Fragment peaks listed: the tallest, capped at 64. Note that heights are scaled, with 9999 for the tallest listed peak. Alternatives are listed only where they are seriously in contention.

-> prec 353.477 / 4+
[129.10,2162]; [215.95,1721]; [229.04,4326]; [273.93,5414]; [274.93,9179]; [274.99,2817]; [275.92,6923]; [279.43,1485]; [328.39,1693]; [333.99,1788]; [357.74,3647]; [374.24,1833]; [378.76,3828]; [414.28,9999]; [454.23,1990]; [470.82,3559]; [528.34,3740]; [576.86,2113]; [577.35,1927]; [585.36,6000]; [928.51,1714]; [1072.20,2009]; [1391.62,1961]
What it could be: {"KLNDLIKRARLA": 0.90}
Modified residues: none | Calculated monoisotopic mass: 1409.8831 Da | Matched intensity: 35% | Backbone bonds with an ion: 5 of 11 | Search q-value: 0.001 | Observed mass: 1409.879 Da | Stretches of unproven order: K1-L2, K7-A12
Explained peaks: {"y6++": 357.74, "y7++": 414.28, "b4-NH3+": 454.23, "y8++": 470.82, "y9++": 528.34, "y10++": 585.36}

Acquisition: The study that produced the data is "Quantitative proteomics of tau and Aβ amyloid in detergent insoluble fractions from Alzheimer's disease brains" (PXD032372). Sample source (organism): Homo sapiens. Experimental condition: material: frontal cortex; clinical group: Alzheimer's disease. The enzyme used for digestion was Lys-N. MS/MS on Orbitrap Eclipse, fragmentation by HCD.